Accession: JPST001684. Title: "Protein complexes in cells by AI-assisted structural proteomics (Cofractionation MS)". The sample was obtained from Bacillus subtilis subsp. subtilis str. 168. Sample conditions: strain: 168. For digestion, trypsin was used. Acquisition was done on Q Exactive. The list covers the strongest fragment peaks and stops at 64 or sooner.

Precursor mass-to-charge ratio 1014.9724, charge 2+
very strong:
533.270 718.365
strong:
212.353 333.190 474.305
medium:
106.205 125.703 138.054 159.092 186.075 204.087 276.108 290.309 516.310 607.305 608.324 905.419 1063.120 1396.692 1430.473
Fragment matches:
333.19,y2
533.27,y4
159.09,immonium W
Shortlist: {"[Acetyl]-TTAFNFLSEWAGEEAWK": "60%"}
Precursor neutral mass: 2027.930 Da